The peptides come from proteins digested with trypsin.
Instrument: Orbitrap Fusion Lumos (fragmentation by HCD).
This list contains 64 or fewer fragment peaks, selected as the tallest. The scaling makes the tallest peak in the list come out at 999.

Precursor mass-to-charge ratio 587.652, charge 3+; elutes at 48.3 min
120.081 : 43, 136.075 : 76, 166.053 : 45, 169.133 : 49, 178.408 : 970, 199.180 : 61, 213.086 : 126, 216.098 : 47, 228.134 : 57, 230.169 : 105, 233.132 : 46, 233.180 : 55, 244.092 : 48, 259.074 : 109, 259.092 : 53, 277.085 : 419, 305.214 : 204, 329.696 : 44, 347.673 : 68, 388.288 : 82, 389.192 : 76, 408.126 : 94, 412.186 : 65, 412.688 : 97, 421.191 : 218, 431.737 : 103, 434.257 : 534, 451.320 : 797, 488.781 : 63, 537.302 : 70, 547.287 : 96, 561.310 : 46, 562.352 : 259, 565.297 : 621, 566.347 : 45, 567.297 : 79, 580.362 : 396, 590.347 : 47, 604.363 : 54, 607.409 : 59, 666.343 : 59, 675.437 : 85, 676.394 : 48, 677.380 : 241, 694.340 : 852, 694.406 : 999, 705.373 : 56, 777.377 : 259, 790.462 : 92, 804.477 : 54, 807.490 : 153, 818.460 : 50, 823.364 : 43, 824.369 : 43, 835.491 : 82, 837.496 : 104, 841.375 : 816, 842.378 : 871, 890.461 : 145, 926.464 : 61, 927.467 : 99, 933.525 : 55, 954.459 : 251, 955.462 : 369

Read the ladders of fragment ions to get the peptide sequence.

At charge 3+, a precursor m/z of 587.652 gives a neutral mass of 1759.934 Da.

The y series is read from the C-terminus and starts from water plus a proton (19.018):
y1 451.320: +432.302 = K(+304.21)
y2 580.362: +129.042 = E
y3 694.406: +114.044 = N
y4 807.490: +113.084 = L/I
Last y ion to MH+: 953.45 = residues left unassigned

Reading from the N-terminal end, the b series starts at a proton (1.007):
b1 434.257: +433.250 = E with the terminal +304.21
b2 565.297: +131.040 = M
b3 694.340: +129.043 = E
b4 841.375: +147.035 = M(+15.99)
b5 954.459: +113.084 = L/I

(tmtpro)-EMEM(ox)LLNEK(tmtpro), calculated mass 1759.935 Da, is the peptide that was matched. The steps do not tell L from I, so the letters chosen there are not shown by the ladders.

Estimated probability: 99%
Assigned peaks: 216.098: internal NE-CO, 228.134: internal LN, 244.092: internal NE, 259.074: internal EM(ox)-H2O, 277.085: internal EM(ox), 305.214: intact tag, 408.126: internal MEM(ox), 434.257: b1+, 451.320: y1+, 537.302: a2+, 547.287: b2-H2O+, 562.352: y2-H2O+, 565.297: b2+, 580.362: y2+, 666.343: a3+, 676.394: y3-H2O+, 677.380: y3-NH3+, 694.340: b3+, 694.406: y3+, 777.377: b4-CH4SO+, 790.462: y4-NH3+, 807.490: y4+, 823.364: b4-H2O+, 824.369: b4-H2O+ isotope, 841.375: b4+, 842.378: b4+ isotope, 890.461: b5-CH4SO+, 926.464: a5+, 954.459: b5+